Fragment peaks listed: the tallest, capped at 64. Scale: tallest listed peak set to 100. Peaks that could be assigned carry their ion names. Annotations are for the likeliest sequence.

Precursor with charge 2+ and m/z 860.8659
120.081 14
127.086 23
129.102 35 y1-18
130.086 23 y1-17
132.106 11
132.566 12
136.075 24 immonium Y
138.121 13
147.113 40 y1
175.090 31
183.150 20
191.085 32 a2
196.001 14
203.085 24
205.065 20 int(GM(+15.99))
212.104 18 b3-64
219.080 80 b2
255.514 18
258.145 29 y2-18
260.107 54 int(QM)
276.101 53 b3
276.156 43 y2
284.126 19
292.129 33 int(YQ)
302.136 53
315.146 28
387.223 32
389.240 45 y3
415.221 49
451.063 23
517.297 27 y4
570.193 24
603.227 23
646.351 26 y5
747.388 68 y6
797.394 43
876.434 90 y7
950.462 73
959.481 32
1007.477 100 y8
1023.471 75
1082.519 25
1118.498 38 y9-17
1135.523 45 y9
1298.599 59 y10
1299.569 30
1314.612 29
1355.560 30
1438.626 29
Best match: M(+15.99)AGM(+15.99)YQMETEQLEK
Reliability: high
Formula: C70H113N17O27S3; Calculated monoisotopic mass: 1719.7154 Da; Error: +1.1 ppm; Matched intensity: 55%; Bonds covered: 12 of 13; Protein: Trigger factor (tig, B0MBM3); Position in protein: 385-398; Organism: Anaerostipes caccae; Observed mass: 1719.717 Da

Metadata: The study covers Anaerostipes caccae and Pseudoramibacter alactolyticus. The sample: material: cells; time: mid-exponential phase. Proteins were proteolysed with trypsin. The fragmentation method was HCD, and the measurements were made on Q Exactive.